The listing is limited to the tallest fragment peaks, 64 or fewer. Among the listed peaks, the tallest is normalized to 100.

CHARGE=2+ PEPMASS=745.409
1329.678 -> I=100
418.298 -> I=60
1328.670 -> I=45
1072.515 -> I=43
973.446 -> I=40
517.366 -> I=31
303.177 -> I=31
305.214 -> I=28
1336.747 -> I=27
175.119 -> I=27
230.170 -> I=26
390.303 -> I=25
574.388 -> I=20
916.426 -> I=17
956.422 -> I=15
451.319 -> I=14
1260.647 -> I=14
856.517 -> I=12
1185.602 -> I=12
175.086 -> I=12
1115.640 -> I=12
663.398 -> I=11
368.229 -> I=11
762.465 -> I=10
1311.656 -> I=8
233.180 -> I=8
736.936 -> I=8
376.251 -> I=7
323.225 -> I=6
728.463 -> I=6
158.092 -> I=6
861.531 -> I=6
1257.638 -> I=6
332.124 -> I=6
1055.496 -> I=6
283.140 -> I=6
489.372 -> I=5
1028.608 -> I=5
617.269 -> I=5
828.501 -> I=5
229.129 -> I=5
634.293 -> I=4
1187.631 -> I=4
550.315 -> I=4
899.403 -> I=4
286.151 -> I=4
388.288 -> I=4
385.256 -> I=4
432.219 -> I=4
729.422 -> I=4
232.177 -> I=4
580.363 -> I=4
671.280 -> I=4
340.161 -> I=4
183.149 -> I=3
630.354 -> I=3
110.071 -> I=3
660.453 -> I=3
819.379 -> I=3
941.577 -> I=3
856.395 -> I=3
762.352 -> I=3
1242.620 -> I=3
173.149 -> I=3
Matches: {"[+304.2071]-LVGPGQW[+15.9949]EGAR": "fairly confident"}
Monoisotopic mass: 1488.8010 Da
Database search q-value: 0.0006
Taxon: Mus musculus
Residues whose order the peaks leave open: G9-A10
Matched peaks:
ion	m/z
y1-NH3	158.092
y1	175.119
y2-NH3	229.129
internal PGQ	283.140
y3-NH3	286.151
y3	303.177
cleaved tag	305.214
internal W[+15.9949]E	332.124
internal GPGQ	340.161
a1	390.303
b1	418.298
y4	432.219
a2	489.372
b2	517.366
b3	574.388
y5-NH3	617.269
y5	634.293
internal PGQW[+15.9949]EG	671.280
b5	728.463
y6	762.352
y7	819.379
b6	856.517
y8-NH3	899.403
y8	916.426
y9-NH3	956.422
y9	973.446
y10-NH3	1055.496
y10	1072.515
b8	1187.631

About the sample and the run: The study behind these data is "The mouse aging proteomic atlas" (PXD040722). Organism of origin: Mus musculus. The sample: strain: C57BL/6J; genotype: wild type; mixed in run: ages 6, 15, 24 and 30 months. The peptides come from proteins digested with trypsin. The data come from Orbitrap Fusion Lumos.